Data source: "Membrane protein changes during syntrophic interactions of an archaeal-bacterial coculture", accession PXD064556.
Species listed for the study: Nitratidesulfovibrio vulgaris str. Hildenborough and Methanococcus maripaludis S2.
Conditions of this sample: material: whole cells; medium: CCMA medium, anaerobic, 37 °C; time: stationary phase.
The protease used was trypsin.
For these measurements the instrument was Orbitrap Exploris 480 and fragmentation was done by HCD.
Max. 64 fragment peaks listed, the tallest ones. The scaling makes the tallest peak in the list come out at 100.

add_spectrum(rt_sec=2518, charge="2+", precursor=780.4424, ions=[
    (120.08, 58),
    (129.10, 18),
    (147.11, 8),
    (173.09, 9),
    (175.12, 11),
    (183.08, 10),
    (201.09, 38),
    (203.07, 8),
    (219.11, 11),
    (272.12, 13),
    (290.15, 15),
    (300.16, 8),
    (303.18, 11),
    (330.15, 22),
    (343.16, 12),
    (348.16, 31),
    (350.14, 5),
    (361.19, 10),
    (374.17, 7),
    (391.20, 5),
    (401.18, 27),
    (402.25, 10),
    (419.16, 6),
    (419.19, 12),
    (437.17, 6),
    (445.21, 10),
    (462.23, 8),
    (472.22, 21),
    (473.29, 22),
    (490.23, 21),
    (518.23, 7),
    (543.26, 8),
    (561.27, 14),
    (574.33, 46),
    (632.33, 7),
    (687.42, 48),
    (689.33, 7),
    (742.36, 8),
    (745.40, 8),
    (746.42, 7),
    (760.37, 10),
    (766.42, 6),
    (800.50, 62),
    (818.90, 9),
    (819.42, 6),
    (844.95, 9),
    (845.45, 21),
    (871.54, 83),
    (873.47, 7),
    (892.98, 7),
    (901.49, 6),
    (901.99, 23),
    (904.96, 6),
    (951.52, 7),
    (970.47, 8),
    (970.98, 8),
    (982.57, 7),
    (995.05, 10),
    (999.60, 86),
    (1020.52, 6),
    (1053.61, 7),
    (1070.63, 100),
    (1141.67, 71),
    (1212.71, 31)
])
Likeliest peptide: EAFAAAQALLTAVQR (fairly confident, 90%)
Modifications: none; Formula: C69H114N20O21; Calculated monoisotopic mass: 1558.8467 Da; Backbone bonds with an ion: 13 of 14; Measured neutral mass: 1558.870 Da; Residues the ladder does not order: E1-A2
Identified fragments:
y10: 1070.63
y9: 999.60
y8: 871.54
y11: 1141.67
y7: 800.50
imm. F: 120.08
y6: 687.42
y5: 574.33
b2: 201.09
y12: 1212.71
b3: 348.16
b4-H2O: 401.18
y4: 473.29
b3-H2O: 330.15
b5: 490.23
b5-H2O: 472.22
int. AFA: 290.15
b6: 561.27
b4: 419.19
y2: 303.18
int. AF: 219.11
y1: 175.12
b8: 760.37
b2-H2O: 183.08
y3: 402.25
int. AFAA: 361.19
a2: 173.09
b6-H2O: 543.26
a5: 462.23
b8-H2O: 742.36
y9-NH3: 982.57
y10-NH3: 1053.61
b7: 689.33
a4: 391.20